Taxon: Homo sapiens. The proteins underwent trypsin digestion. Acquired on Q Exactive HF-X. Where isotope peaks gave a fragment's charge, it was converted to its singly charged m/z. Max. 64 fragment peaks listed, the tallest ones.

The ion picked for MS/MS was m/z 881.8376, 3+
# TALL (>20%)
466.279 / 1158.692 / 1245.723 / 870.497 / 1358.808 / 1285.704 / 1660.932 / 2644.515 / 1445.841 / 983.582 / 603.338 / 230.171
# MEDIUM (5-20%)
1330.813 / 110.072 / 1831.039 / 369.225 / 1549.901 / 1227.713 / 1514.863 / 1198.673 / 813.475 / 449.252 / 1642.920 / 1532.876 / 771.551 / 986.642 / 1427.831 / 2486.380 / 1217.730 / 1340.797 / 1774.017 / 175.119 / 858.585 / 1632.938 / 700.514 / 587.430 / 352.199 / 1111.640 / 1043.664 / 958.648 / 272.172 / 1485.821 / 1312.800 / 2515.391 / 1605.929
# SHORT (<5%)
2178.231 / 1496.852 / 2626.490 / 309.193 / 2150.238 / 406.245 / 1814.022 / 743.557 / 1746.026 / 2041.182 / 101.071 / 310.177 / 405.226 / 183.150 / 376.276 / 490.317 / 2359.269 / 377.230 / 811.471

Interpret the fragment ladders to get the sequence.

The precursor ion (m/z 881.8376, charge 3+) has a neutral mass of 2642.491 Da.

y series, read from the C-terminus, starting from water plus a proton (19.018):
y1 175.119: +156.101 = R
y2 272.172: +97.053 = P
y3 369.225: +97.053 = P
y4 466.279: +97.054 = P
y5 603.338: +137.059 = H
y7 813.475: +210.137 = a gap (could be L/I + P, in either order)
y8 870.497: +57.022 = G
y9 983.582: +113.085 = L/I
y10 1111.640: +128.058 = Q
y11 1198.673: +87.033 = S
y12 1285.704: +87.031 = S
y14 1485.821: +200.117 = a gap (could be L/I + S, or T + V, in either order)
What is left from the last y ion to MH+: 1157.68 = a gap of unknown composition

Reading the b ions from the N-terminus, with a proton (1.007) as the start:
b1 587.430: +586.423 = K(+229.16) with the terminal +229.16
b2 700.514: +113.084 = L/I
b3 771.551: +71.037 = A
b4 858.585: +87.034 = S
b5 986.642: +128.057 = Q
b6 1043.664: +57.022 = G
b7 1158.692: +115.028 = D
b8 1245.723: +87.031 = S
b9 1358.808: +113.085 = L/I
b10 1445.841: +87.033 = S
b11 1532.876: +87.035 = S
b12 1660.932: +128.056 = Q
b13 1774.017: +113.085 = L/I
b14 1831.039: +57.022 = G
b16 2041.182: +210.143 = a gap (could be L/I + P, in either order)
b17 2178.231: +137.049 = H

From these steps alone: [TMT6plex]-K[TMT6plex]LASQGDSLSSQLG{210.143}HPPPR. L = Leu or Ile.

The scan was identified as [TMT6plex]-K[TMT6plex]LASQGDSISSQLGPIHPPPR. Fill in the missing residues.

The gap of 210.143 is PI, calculated 210.137.
Its calculated mass is 2642.491 Da, and the precursor gives 2642.491.

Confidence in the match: very high
Fragment annotation: [(175.12, "y1"), (272.17, "y2"), (369.23, "y3"), (466.28, "y4"), (603.34, "y5"), (813.48, "y7"), (870.50, "y8"), (983.58, "y9"), (1111.64, "y10"), (1198.67, "y11"), (1285.70, "y12"), (1485.82, "y14"), (587.43, "b1"), (700.51, "b2"), (771.55, "b3"), (858.59, "b4"), (986.64, "b5"), (1043.66, "b6"), (1158.69, "b7"), (1245.72, "b8"), (1358.81, "b9"), (1445.84, "b10"), (1532.88, "b11"), (1660.93, "b12"), (1774.02, "b13"), (1831.04, "b14"), (2041.18, "b16"), (2178.23, "b17"), (352.20, "y3-NH3"), (449.25, "y4-NH3"), (1227.71, "b8-H2O"), (1340.80, "b9-H2O"), (1427.83, "b10-H2O"), (1514.86, "b11-H2O"), (1642.92, "b12-H2O"), (1814.02, "b14-NH3"), (743.56, "a3"), (958.65, "a5"), (1217.73, "a8"), (1330.81, "a9"), (1632.94, "a12"), (1746.03, "a13"), (2150.24, "a17"), (405.23, "GPIH internal"), (101.07, "imm. Q"), (110.07, "imm. H"), (230.17, "intact tag")]